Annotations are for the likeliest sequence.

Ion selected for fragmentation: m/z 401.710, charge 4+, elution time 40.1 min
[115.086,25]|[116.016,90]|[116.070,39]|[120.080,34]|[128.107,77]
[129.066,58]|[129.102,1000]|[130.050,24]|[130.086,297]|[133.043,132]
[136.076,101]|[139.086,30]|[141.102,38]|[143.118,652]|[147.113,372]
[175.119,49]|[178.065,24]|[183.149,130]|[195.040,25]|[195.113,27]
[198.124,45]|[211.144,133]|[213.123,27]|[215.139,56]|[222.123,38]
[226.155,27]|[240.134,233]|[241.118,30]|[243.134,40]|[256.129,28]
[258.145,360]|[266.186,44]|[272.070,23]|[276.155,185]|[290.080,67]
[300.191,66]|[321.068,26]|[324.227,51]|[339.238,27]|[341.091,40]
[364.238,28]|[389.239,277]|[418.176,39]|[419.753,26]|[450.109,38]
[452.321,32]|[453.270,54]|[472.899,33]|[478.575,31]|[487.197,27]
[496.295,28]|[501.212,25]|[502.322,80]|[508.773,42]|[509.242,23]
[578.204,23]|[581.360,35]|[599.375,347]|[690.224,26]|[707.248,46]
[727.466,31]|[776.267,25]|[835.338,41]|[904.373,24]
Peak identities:
* 147.11 = y1
* 276.16 = y2
* 389.24 = y3
* 502.32 = y4
* 599.38 = y5
* 300.19 = y5^2
* 727.47 = y6
* 364.24 = y6^2
* 508.77 = y8^2
* 478.58 = y11^3
* 129.10 = y1-H2O
* 130.09 = y1-NH3
* 258.15 = y2-H2O
* 581.36 = y5-H2O
* 419.75 = y7-H2O^2
* 141.10 = b2-H2O^2
* 143.12 = a1
* 183.15 = int PL-CO
* 211.14 = int PL
* 215.14 = int LE-CO
* 226.16 = int KP
* 243.13 = int LE
* 272.07 = int EC[+57.0215]-H2O
* 290.08 = int EC[+57.0215]
* 321.07 = int C[+57.0215]C[+57.0215]
* 324.23 = int PLL
* 339.24 = int KPL
* 418.18 = int KEC[+57.0215]
* 450.11 = int EC[+57.0215]C[+57.0215]
* 452.32 = int KPLL
* 453.27 = int PLLE
* 578.20 = int KEC[+57.0215]C[+57.0215]
* 133.04 = imm C(cam)
Leading candidate: [+57.0215]-LKEC[+57.0215]C[+57.0215]EKPLLEK
ID confidence: 0.65
Not ruled out: LK[+57.0215]EC[+57.0215]C[+57.0215]EKPLLEK (confidence 0.15); LKE[+57.0215]C[+57.0215]C[+57.0215]EKPLLEK (confidence 0.05)
These differ only in where the modification sits.
Taxon: Homo sapiens; Measured neutral mass: 1602.811 Da

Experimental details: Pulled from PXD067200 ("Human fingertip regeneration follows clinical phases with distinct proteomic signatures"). Sample source (organism): Homo sapiens. Proteolysis: trypsin. Acquisition was done on Q Exactive HF.